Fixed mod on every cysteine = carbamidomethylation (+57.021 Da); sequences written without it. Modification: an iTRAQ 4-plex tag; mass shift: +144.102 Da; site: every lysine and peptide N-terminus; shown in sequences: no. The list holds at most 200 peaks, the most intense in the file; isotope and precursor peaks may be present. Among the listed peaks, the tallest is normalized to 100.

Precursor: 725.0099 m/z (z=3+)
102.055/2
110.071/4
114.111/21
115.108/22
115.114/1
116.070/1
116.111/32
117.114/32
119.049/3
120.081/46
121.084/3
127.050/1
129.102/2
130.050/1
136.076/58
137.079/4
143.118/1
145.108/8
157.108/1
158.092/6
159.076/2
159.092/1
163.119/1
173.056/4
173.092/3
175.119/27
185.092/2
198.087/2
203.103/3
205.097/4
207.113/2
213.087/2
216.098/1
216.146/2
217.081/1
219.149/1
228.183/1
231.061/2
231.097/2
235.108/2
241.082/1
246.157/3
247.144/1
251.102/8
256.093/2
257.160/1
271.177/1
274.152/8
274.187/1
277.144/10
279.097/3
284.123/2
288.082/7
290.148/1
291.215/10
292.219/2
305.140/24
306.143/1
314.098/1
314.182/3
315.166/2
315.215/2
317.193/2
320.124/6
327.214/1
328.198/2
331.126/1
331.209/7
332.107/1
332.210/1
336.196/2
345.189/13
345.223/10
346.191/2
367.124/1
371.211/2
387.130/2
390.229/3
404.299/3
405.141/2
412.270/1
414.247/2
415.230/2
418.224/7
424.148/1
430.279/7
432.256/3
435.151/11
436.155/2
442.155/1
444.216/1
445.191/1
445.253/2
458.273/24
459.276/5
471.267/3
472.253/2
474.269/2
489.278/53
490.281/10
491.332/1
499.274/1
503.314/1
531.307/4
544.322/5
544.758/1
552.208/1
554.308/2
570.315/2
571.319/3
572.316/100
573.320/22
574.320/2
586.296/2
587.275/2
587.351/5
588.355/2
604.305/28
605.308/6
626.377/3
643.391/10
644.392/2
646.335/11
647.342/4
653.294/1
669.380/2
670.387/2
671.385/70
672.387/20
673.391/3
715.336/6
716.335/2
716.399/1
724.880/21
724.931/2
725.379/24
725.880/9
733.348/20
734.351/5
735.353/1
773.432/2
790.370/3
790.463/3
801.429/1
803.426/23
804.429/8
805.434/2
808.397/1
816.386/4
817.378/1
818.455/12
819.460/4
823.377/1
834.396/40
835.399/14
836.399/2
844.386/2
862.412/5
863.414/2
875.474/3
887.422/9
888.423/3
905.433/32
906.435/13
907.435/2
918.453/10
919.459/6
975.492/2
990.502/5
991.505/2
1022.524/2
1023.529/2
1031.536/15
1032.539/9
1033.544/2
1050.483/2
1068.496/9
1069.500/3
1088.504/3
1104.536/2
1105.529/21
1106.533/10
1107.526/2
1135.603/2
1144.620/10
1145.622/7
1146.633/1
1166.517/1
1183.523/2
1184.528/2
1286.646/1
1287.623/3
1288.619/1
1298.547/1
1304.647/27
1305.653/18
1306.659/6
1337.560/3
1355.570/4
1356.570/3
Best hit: EALNVFGDDYATEDGTGVR
Posterior probability: 0.99
PTMs: only the fixed ones; Monoisotopic mass: 2172.0093 Da; Precursor mass error: -0.7 ppm; From protein: UDP-glucose 4-epimerase (Gale, Q8R059); Location: 220-238; Organism: Mus musculus; Residues whose order the peaks leave open: none
Labelled peaks: 102.055 -> Imm-E, 114.111 -> reporter, 115.108 -> reporter, 115.114 -> reporter, 116.111 -> reporter, 117.114 -> reporter, 120.081 -> Imm-F, 121.084 -> Imm-F isotope, 136.076 -> Imm-Y, 137.079 -> Imm-Y isotope, 145.108 -> whole tag, 157.108 -> y1-H2O, 158.092 -> y1-NH3, 159.076 -> GT internal, 173.056 -> GD internal, 173.092 -> AT internal, 175.119 -> y1, 198.087 -> GTG-H2O internal, 203.103 -> TE-CO internal, 205.097 -> FG internal, 207.113 -> YA-CO internal, 213.087 -> TE-H2O internal, 216.098 -> GTG internal, 219.149 -> VF-CO internal, 231.061 -> DD internal, 231.097 -> TE internal, 235.108 -> YA internal, 246.157 -> a1, 247.144 -> VF internal, 251.102 -> DY-CO internal, 257.160 -> y2-NH3, 274.152 -> b1, 274.187 -> y2, 279.097 -> DY internal, 288.082 -> GDD internal, 314.182 -> y3-NH3, 315.166 -> GTGV internal, 317.193 -> a2, 320.124 -> FGD internal, 331.126 -> DGTG internal, 331.209 -> y3, 332.210 -> y3 isotope, 345.189 -> b2, 346.191 -> b2 isotope, 414.247 -> y4-H2O, 415.230 -> y4-NH3, 430.279 -> a3, 432.256 -> y4, 435.151 -> FGDD internal, 436.155 -> FGDD internal isotope, 444.216 -> y9-H2O++, 458.273 -> b3, 459.276 -> b3 isotope, 471.267 -> y5-H2O, 472.253 -> y5-NH3, 474.269 -> LNVF internal, 489.278 -> y5, 490.281 -> y5 isotope, 544.322 -> a4, 554.308 -> b4-H2O, 572.316 -> b4, 573.320 -> b4 isotope, 574.320 -> b4 2nd isotope, 586.296 -> y6-H2O, 587.275 -> y6-NH3, 604.305 -> y6, 605.308 -> y6 isotope, 643.391 -> a5, 644.392 -> a5 isotope, 671.385 -> b5, 672.387 -> b5 isotope, 673.391 -> b5 2nd isotope, 715.336 -> y7-H2O, 716.335 -> y7-H2O isotope, 733.348 -> y7, 734.351 -> y7 isotope, 735.353 -> y7 2nd isotope, 790.463 -> a6, 801.429 -> b6-NH3, 816.386 -> y8-H2O, 818.455 -> b6, 819.460 -> b6 isotope, 834.396 -> y8, 835.399 -> y8 isotope, 836.399 -> y8 2nd isotope, 875.474 -> b7, 887.422 -> y9-H2O, 888.423 -> y9-H2O isotope, 905.433 -> y9, 906.435 -> y9 isotope, 907.435 -> y9 2nd isotope, 990.502 -> b8, 991.505 -> b8 isotope, 1050.483 -> y10-H2O, 1068.496 -> y10, 1069.500 -> y10 isotope, 1088.504 -> b9-NH3, 1105.529 -> b9, 1106.533 -> b9 isotope, 1183.523 -> y11, 1184.528 -> y11 isotope, 1298.547 -> y12, 1337.560 -> y13-H2O, 1355.570 -> y13, 1356.570 -> y13 isotope

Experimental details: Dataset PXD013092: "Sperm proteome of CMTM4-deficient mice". The origin of the sample is Mus musculus. Experimental condition: material: sperm; itraq mix: Cmtm4 knockout and wild type. Proteolysis: trypsin. The instrument was Q Exactive.